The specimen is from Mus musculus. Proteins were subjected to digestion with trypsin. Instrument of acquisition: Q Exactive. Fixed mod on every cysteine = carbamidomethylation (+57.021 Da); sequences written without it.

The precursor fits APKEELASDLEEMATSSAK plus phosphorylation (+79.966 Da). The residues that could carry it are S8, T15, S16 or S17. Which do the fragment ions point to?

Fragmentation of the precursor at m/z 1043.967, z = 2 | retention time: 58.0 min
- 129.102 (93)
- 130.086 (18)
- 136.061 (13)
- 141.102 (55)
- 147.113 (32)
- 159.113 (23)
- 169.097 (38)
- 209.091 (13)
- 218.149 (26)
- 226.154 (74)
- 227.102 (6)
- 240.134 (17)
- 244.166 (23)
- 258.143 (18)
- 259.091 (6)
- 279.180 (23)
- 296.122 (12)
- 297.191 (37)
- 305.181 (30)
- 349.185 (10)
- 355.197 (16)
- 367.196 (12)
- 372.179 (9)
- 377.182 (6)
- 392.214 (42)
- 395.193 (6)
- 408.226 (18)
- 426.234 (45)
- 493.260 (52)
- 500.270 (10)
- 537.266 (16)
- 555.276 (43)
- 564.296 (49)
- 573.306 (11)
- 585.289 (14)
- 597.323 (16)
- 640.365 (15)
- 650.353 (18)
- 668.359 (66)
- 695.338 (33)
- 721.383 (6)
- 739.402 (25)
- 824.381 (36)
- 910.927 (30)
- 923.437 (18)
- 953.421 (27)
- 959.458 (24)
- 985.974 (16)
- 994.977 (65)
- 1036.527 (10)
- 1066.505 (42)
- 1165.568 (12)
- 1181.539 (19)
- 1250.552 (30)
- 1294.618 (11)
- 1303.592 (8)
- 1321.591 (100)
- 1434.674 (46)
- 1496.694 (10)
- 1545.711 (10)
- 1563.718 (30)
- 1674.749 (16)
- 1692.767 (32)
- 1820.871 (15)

The site is S8: APKEELAS(+79.97)DLEEMATSSAK. Looking at y5 at 493.260, y6 at 564.296 and y10 at 1066.505, the match is with S8, not with T15. A fit to y5 at 493.260, y6 at 564.296 and y10 at 1066.505 is obtained with S8 and not with S16. What is seen for y5 at 493.260, y6 at 564.296 and y10 at 1066.505 fits S8 and does not fit S17.

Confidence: 99%
Assignments: 129.10 -> y1-18, 130.09 -> y1-17, 141.10 -> a2, 147.11 -> y1, 169.10 -> b2, 218.15 -> y2, 226.15 -> internal PK, 240.13 -> internal KE-18, 258.14 -> internal KE, 259.09 -> internal EE, 279.18 -> b3-18, 297.19 -> b3, 305.18 -> y3, 355.20 -> internal PKE, 372.18 -> internal EEL, 392.21 -> y4, 408.23 -> b4-18, 426.23 -> b4, 493.26 -> y5, 500.27 -> internal KEEL, 537.27 -> b5-18, 555.28 -> b5, 564.30 -> y6, 597.32 -> internal PKEEL, 640.37 -> a6, 650.35 -> b6-18, 668.36 -> b6, 695.34 -> y7, 721.38 -> b7-18, 739.40 -> b7, 824.38 -> y8, 910.93 -> y17-98^2+, 923.44 -> b9-98, 953.42 -> y9, 959.46 -> y18-98^2+, 994.98 -> p-98^2+, 1036.53 -> b10-98, 1066.51 -> y10, 1165.57 -> b11-98, 1181.54 -> y11, 1250.55 -> y12-98, 1294.62 -> b12-98, 1321.59 -> y13-98, 1434.67 -> y14-98, 1496.69 -> b14-98, 1563.72 -> y15-98, 1692.77 -> y16-98